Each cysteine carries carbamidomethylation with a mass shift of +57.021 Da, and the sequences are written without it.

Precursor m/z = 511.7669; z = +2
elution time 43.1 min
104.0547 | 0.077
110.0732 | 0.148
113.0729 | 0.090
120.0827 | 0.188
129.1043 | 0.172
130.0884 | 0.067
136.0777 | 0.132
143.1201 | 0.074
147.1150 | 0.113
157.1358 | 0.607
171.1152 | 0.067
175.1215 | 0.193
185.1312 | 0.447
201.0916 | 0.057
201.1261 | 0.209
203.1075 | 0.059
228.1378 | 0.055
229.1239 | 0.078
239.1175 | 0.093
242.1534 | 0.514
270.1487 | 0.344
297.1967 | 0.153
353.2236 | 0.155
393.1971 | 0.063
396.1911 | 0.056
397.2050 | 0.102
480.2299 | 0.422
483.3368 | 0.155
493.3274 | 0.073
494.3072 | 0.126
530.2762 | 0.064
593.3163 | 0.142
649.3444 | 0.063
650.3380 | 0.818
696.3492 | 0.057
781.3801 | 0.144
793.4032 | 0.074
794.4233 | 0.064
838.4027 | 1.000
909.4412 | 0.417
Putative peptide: LAGMGISMSR (prob. 99%)
Modifications: none
Precursor mass error: +14.0 ppm
Explained intensity: 65%
Bonds covered: 8 of 9
Taxon: Brochothrix thermosphacta
Order taken from the database: M8-S9
Fragment matches: 104.0547 is immonium M; 143.1201 is int GI-CO; 157.1358 is a2; 171.1152 is int GI; 175.1215 is y1; 185.1312 is b2; 201.1261 is int IS; 242.1534 is b3; 393.1971 is y3; 480.2299 is y4; 593.3163 is y5; 650.3380 is y6; 781.3801 is y7; 838.4027 is y8; 909.4412 is y9

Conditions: Conditions of this sample: material: bacterial cells; medium: meat simulation medium; time: exponential growth phase. The digestion used trypsin. Instrument: Q Exactive HF-X (fragmentation by HCD).